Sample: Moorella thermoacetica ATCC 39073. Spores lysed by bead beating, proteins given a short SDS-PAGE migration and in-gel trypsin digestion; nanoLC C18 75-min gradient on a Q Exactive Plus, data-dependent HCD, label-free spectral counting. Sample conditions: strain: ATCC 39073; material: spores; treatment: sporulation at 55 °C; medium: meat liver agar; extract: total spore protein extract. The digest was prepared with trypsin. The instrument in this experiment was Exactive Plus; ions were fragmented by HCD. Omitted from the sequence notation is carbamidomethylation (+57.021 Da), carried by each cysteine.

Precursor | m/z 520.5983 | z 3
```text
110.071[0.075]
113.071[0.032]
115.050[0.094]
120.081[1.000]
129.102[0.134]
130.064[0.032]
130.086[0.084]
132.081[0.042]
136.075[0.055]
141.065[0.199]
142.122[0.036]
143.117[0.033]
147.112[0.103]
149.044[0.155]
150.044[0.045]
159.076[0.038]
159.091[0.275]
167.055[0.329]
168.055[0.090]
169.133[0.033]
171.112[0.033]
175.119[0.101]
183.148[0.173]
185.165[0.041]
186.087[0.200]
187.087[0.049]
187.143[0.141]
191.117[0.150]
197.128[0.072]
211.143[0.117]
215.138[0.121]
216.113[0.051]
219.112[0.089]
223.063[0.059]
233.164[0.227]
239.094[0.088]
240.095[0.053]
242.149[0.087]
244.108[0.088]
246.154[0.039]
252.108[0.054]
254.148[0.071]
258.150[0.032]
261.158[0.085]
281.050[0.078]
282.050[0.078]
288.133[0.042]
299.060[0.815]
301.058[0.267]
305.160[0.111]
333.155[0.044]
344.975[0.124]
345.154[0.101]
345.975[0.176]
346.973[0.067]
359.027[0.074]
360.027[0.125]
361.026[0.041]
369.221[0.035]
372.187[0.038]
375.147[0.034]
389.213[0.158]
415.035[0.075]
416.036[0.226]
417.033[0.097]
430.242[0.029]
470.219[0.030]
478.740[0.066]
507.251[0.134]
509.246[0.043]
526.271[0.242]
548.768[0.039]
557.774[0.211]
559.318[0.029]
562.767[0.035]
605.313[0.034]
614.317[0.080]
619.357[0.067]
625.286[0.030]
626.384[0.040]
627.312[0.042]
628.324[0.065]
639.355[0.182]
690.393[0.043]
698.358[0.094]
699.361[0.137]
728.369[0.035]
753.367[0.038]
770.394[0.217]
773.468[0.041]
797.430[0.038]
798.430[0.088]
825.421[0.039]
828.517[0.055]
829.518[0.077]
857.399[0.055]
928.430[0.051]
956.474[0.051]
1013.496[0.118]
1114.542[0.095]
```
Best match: GGAFLTGWMLHNQK [99%]
Monoisotopic mass: 1558.7715 Da | Error: +1.0 ppm | Explained intensity: 38% | Bonds covered: 11 of 13 | Observed mass: 1558.773 Da | Residues the ladder does not order: N12-Q13
Assignments: F immonium at 120.081, W immonium at 159.091, y4 at 526.271, y6 at 770.394, y9²⁺ at 557.774, b3 at 186.087, y5 at 639.355, y3 at 389.213, y8²⁺ at 507.251, y1-H2O at 129.102, y8 at 1013.496, a4 at 305.160, y1 at 147.112, internal-TGW at 345.154, y9 at 1114.542, b2 at 115.050, y1-NH3 at 130.086, y10²⁺ at 614.317, H immonium at 110.071, y7²⁺ at 478.740, y7 at 956.474, b4 at 333.155, y4-NH3 at 509.246, y9-H2O²⁺ at 548.768, y6-NH3 at 753.367, y3-NH3 at 372.187, y10-H2O²⁺ at 605.313, internal-GWM at 375.147